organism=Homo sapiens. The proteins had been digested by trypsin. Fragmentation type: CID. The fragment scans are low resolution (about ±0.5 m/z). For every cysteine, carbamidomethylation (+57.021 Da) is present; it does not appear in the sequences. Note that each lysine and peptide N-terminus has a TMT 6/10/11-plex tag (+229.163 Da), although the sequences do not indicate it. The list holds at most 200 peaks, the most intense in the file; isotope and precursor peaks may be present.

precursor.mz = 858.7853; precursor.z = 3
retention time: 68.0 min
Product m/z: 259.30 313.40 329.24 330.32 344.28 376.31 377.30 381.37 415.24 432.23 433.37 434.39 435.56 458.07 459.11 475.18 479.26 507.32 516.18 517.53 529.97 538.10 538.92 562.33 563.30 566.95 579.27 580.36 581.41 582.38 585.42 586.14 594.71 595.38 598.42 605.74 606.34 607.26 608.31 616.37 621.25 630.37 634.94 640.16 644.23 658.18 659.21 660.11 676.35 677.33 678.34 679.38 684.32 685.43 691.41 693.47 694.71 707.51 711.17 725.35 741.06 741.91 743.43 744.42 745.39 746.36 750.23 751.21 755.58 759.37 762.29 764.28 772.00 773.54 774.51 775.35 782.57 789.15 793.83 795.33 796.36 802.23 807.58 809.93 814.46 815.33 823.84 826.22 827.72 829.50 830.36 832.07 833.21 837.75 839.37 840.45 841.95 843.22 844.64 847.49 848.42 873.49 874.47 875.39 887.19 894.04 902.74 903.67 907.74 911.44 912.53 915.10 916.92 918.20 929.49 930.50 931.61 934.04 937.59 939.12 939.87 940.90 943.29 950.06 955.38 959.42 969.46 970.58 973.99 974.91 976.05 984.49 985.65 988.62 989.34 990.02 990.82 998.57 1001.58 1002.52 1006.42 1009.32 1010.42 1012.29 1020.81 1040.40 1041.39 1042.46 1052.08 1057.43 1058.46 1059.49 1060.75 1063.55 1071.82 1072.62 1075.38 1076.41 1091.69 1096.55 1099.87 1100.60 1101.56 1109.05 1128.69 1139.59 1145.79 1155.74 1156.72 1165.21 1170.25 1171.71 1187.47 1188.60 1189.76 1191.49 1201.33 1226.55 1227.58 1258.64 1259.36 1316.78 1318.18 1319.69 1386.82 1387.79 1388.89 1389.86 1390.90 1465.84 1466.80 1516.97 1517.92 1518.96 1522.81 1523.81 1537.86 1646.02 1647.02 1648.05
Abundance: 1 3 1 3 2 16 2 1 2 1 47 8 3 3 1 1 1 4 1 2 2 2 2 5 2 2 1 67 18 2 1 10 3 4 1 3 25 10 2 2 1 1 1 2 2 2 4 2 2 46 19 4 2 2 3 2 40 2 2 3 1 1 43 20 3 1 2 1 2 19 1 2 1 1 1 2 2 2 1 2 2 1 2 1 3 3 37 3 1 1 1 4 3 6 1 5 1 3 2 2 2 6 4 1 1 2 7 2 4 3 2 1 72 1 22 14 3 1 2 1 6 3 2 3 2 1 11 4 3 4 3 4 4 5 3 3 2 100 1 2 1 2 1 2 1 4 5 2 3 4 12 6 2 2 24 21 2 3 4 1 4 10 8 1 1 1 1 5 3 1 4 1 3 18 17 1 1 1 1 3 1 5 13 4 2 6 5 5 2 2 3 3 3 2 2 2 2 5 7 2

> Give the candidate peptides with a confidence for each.
NYVAPVDSIQAEEWYFGK
Confidence: probable
Other possibilities: none

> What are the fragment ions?
y1+ 376.31
y1+ M+1 377.30
y2-H2O+ 415.24
y2+ 433.37
y2+ M+1 434.39
b2+ 507.32
y3-H2O+ 562.33
y3+ 580.36
y3+ M+1 581.41
b3+ 606.34
b3+ M+1 607.26
b4+ 677.33
b4+ M+1 678.34
b11++ 694.71
y4+ 743.43
y4+ M+1 744.42
b12++ 759.37
b13++ 823.84
b6+ 873.49
b6+ M+1 874.47
y5-H2O+ 911.44
b14++ 916.92
y5+ 929.49
y5+ M+1 930.50
b7+ 988.62
y6+ 1058.46
y6+ M+1 1059.49
b16++ 1071.82
b9+ 1188.60
b9+ M+1 1189.76
y8+ 1258.64
b10+ 1316.78
b11+ 1387.79
b11+ M+1 1388.89

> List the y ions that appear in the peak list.
y1, y2, y3, y4, y5, y6 and y8.

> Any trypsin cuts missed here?
Count: 0.